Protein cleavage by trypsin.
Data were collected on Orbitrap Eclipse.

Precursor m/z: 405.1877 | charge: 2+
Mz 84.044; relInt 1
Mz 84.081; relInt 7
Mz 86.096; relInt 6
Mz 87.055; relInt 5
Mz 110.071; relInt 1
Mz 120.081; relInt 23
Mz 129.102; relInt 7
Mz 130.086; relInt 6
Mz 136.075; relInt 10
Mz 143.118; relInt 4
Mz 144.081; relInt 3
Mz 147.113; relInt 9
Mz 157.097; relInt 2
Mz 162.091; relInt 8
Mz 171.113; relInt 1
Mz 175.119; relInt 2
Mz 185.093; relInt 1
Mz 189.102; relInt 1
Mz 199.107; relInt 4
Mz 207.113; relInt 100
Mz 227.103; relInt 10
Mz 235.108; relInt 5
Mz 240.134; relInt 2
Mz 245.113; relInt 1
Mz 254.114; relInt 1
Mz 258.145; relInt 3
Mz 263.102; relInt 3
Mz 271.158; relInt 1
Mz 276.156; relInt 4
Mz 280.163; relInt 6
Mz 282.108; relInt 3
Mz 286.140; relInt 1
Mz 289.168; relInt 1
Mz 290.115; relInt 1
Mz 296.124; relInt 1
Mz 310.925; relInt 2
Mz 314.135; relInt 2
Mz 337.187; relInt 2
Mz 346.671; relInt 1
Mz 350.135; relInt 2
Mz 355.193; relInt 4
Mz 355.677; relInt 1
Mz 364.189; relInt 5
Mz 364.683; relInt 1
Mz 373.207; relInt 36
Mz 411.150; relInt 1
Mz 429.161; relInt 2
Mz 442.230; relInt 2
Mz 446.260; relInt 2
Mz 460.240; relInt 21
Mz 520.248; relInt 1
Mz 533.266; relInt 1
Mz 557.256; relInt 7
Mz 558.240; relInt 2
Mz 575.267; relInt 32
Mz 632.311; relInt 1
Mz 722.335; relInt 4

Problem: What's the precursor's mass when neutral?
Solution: M = (m/z − 1.00728) × 2 = 808.361 Da.

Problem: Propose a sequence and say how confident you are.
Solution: SFDSPEK - 0.99

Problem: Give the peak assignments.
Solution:
- 84.044: Imm-E-H2O
- 84.081: Imm-K-NH3
- 120.081: Imm-F
- 129.102: y1-H2O+
- 130.086: y1-NH3+
- 147.113: y1+
- 157.097: int. SP-CO
- 185.093: int. SP
- 199.107: int. PE-CO
- 207.113: a2+
- 227.103: int. PE
- 235.108: b2+
- 258.145: y2-H2O+
- 263.102: int. FD
- 276.156: y2+
- 296.124: int. SPE-H2O
- 314.135: int. SPE
- 350.135: b3+
- 373.207: y3+
- 429.161: int. DSPE
- 442.230: y4-H2O+
- 460.240: y4+
- 557.256: y5-H2O+
- 558.240: y5-NH3+
- 575.267: y5+
- 722.335: y6+